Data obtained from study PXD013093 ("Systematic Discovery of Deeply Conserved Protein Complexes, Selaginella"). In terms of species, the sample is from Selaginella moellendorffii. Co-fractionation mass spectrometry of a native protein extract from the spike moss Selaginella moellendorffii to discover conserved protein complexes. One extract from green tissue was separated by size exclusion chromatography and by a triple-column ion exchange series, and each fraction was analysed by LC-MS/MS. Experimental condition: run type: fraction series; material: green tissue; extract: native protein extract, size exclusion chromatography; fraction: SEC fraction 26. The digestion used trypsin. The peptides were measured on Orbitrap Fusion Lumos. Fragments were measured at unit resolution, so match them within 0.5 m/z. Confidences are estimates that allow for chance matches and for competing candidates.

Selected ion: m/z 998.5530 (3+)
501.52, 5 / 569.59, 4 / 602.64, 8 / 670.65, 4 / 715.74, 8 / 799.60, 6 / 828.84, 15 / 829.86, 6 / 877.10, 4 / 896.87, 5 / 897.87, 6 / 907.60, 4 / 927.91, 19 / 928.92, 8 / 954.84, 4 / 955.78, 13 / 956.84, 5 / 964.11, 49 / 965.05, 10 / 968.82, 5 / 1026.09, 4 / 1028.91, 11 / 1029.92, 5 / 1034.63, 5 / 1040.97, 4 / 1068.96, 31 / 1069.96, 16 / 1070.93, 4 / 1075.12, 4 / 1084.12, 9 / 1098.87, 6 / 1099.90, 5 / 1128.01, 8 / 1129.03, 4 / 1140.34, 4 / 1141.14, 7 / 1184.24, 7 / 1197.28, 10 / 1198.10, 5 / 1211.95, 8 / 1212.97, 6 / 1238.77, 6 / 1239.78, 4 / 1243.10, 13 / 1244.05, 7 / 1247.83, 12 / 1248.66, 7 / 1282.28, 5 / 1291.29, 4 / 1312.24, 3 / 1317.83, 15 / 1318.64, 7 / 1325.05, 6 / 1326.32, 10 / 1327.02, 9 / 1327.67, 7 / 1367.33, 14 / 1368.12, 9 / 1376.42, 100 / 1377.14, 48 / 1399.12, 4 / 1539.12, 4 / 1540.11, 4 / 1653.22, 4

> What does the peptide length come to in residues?
Its length is 29 residues.

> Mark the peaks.
| m/z | ion |
|---|---|
| 501.52 | y5 |
| 602.64 | y6 |
| 715.74 | y7 |
| 828.84 | y8 |
| 927.91 | y9 |
| 1040.97 | y10 |
| 1128.01 | y11 |
| 1243.10 | y12 |
| 1399.12 | y14 |
| 955.78 | b9 |
| 1068.96 | b10 |
| 1653.22 | b16 |
| 1140.34 | b22(2+) |
| 1326.32 | b26(2+) |
| 1325.05 | y13-NH3 |
| 968.82 | b19-H2O(2+) |
| 829.86 | y8 iso1 |
| 928.92 | y9 iso1 |
| 956.84 | b9 iso1 |
| 1069.96 | b10 iso1 |
| 1129.03 | y11 iso1 |
| 1244.05 | y12 iso1 |

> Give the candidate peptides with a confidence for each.
IGDITKPETLPPAFDGVDSLVILTSAVPK [very strong, 99%]

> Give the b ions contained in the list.
b9, b10, b16, b22 and b26.

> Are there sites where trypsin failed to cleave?
None.

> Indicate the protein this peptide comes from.
NAD(P)-binding domain-containing protein (SELMODRAFT_170290, D8RCQ1), residues 53 to 81.